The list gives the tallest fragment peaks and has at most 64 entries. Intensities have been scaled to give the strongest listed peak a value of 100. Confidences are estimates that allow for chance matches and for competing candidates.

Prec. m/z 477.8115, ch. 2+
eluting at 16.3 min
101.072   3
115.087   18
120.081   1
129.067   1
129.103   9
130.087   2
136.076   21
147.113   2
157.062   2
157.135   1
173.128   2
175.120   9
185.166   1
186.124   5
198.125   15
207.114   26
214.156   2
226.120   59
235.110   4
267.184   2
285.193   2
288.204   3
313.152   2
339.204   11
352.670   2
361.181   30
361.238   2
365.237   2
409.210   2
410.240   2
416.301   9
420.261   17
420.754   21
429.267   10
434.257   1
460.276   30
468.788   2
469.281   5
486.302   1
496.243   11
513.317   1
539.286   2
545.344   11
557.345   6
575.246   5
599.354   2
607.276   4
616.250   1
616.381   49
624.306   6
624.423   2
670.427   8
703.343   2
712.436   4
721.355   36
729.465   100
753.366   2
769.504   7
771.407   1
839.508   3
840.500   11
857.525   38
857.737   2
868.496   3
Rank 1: GKVIALPTR
Posterior probability: 90%
Could also be: n/a
Modifications: none | Calculated mass: 953.6022 Da | Explained intensity: 7% | Order not shown by the fragments: G1-K2, L6-T8
Fragment matches:
175.120 y1
670.427 y6
769.504 y7
557.345 y5
469.281 y4-NH3
186.124 b2
267.184 b3-H2O
285.193 b3
486.302 y4
Probably mixed in: AYPQSFDK, 2+, precursor 478.23. Ions: y1 147.113, b2 235.110, y3 409.210, y4 496.243, y5 624.306, y6 721.355

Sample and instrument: Sample conditions: material: cells; genotype: wild type; treatment: electron donor: methanol; dose: 20 mM; medium: sulfate basal medium with cobalt and vitamin B12; time: mid-exponential phase. Proteolytic enzyme: trypsin. Run on Orbitrap Exploris 480, fragmented with HCD.